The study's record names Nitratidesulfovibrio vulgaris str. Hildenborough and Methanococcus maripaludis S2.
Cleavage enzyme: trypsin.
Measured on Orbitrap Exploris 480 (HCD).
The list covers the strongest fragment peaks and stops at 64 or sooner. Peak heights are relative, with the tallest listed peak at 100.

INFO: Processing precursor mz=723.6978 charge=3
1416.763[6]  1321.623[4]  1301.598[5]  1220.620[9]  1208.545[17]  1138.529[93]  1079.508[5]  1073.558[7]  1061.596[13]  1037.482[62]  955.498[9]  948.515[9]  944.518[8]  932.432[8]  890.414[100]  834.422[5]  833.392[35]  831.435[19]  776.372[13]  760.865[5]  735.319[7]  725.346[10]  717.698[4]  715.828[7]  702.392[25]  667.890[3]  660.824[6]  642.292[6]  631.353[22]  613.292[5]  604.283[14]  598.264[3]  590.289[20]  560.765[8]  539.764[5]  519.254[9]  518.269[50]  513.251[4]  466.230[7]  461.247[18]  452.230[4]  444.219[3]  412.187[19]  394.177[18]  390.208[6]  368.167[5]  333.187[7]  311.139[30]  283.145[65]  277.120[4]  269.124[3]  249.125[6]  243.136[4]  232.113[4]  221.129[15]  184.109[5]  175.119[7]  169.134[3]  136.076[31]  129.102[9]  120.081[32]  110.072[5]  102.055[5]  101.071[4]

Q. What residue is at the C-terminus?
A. Arginine [R].

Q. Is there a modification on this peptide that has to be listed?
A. None.

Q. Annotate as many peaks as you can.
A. y1 +R at 175.119, y3 +SQ at 390.208, y4 +A at 461.247, y5 +G at 518.269, y6 +L at 631.353, y7 +A at 702.392, y8 +E at 831.435, y9 +L at 944.518, y10 +E at 1073.558, y11 +F at 1220.620, y13 +PV at 1416.763, y15^2 +NH at 834.422, y17^2 +LE at 955.498, b10^2 at 613.292, y4-NH3 at 444.219, b5-H2O at 598.264, b6-H2O at 735.319, b6-H2O^2 at 368.167, b8-NH3 at 932.432, b8-H2O^2 at 466.230, b9-NH3 at 1079.508, b9-H2O^2 at 539.764, b10-NH3 at 1208.545, b10-H2O^2 at 604.283, b11-NH3 at 1321.623, b11-H2O^2 at 660.824, b12-H2O^2 at 725.346, b13-H2O^2 at 760.865, a1 at 101.071, a2 at 232.113, prec-H2O^3 at 717.698, imm(E) at 102.055, imm(H) at 110.072, imm(F) at 120.081

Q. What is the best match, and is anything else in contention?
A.
* QMLENHPVFELEALGASQR, probability 99%